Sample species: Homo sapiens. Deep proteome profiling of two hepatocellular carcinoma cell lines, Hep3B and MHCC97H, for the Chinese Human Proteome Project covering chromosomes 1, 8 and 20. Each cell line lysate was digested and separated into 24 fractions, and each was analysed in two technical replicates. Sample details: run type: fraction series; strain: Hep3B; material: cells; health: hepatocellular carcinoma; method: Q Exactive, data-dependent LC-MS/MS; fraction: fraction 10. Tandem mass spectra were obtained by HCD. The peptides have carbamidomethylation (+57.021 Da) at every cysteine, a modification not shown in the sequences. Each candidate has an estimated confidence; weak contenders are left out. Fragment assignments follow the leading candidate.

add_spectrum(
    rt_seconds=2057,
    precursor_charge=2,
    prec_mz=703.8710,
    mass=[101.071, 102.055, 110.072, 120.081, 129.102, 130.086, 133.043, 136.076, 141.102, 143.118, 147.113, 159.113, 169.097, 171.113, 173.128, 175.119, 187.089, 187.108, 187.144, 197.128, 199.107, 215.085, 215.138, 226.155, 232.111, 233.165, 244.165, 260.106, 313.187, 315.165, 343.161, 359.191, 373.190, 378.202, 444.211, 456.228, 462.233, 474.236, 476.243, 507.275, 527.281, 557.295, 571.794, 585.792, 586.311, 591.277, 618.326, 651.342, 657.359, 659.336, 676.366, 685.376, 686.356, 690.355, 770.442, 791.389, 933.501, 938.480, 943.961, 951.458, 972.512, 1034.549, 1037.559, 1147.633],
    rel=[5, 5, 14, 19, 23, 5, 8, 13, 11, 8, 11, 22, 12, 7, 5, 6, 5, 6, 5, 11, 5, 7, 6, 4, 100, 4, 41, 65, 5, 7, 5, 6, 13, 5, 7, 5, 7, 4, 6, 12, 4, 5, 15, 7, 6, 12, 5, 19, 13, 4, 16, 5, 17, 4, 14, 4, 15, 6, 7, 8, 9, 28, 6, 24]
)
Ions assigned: 147.113 (y1), 244.165 (y2), 359.191 (y3), 586.311 (y5), 657.359 (y6), 770.442 (y7), 933.501 (y8), 1034.549 (y9), 1147.633 (y10), 260.106 (b2), 373.190 (b3), 474.236 (b4), 129.102 (y1-H2O), 130.086 (y1-NH3), 226.155 (y2-H2O), 456.228 (b4-H2O), 133.043 (a1), 232.111 (a2), 187.144 (IT-CO internal), 197.128 (IT-H2O internal), 215.138 (IT internal), 313.187 (LAQ internal), 343.161 (QVD internal), 378.202 (ITY internal), 101.071 (Imm-Q), 136.076 (Imm-Y)
Shortlist:
  CVITYLAQVDPK	99%
Mods: only the fixed ones
Chemical formula: C63H103N15O19S
Mass error: -0.1 ppm
Share of listed intensity explained: 57%
Backbone bonds with an ion: 9 of 11
Source protein: START domain-containing protein 10 (STARD10, Q9Y365)
Location: 181-192
Order not shown by the fragments: C1-V2, Q8-V9